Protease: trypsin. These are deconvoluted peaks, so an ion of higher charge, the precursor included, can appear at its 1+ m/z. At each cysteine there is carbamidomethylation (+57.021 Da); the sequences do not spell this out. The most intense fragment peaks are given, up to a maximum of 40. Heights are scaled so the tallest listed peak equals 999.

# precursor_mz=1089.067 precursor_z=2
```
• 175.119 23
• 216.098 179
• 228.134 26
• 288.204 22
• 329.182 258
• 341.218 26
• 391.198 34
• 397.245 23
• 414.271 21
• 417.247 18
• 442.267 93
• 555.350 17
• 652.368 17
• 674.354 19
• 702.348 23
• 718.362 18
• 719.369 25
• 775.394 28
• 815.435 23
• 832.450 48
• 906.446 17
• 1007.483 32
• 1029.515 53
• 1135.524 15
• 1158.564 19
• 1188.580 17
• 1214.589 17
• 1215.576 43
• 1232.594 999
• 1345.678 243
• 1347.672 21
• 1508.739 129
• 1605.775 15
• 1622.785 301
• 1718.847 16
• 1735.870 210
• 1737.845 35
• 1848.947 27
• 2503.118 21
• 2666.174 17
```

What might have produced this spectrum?
TNLIINYLPQTMTQEEIR
Probability: 99%

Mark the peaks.
175.119	y1
216.098	b2
228.134	int NL
288.204	y2
329.182	b3
341.218	int NLI
391.198	int INY
414.271	a4
417.247	y3
442.267	b4
555.350	b5
652.368	b6-NH3
674.354	y5
775.394	y6
815.435	b7-NH3
832.450	b7
906.446	y7
1007.483	y8
1214.589	y10-H2O
1215.576	y10-NH3
1232.594	y10
1345.678	y11
1508.739	y12
1605.775	y13-NH3
1622.785	y13
1718.847	y14-NH3
1735.870	y14
1848.947	y15

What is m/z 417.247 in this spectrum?
At m/z 417.247: y3, corresponding to the last 3 residues (EIR), charge 1+.